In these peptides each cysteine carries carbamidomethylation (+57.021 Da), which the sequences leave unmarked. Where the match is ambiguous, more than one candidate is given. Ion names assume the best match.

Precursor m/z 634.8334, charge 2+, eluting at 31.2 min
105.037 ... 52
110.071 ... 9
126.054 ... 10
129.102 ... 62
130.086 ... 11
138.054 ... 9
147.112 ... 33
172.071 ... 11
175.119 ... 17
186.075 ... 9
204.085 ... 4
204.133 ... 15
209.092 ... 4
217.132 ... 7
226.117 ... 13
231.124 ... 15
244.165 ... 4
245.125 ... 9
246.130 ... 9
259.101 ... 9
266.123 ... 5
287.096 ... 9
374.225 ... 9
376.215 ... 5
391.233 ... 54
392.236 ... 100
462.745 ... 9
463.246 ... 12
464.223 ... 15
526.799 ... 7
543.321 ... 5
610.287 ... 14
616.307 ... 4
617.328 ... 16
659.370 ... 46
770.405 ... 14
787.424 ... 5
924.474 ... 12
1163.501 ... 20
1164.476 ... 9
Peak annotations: 129.102 (y1-H2O), 659.370 (y7), 147.112 (y1), 464.223 (b4-H2O), 204.133 (y2), 770.405 (y8-NH3), 610.287 (b5), 924.474 (y9), 463.246 (y5), 130.086 (y1-NH3), 462.745 (y9(2+)), 110.071 (H immonium), 526.799 (y10(2+)), 376.215 (y4), 787.424 (y8)
Likeliest peptide: TDKHQPVSTAGK (99%)
Theoretical neutral mass: 1267.6521 Da | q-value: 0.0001 | Neutral mass: 1267.652 Da | Order not shown by the fragments: T1-D2, P6-V7, T9-A10

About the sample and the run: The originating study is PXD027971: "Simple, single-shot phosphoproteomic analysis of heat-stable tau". Species listed for the study: Macaca mulatta and Rattus norvegicus. Sample conditions: material: dorsolateral prefrontal cortex; time: 19.5 years of age; age group: aged, low tau phosphorylation; extract: heat-stable fraction, total lysate (unenriched). Digest: trypsin. The mass spectrometer used for acquisition was Q Exactive.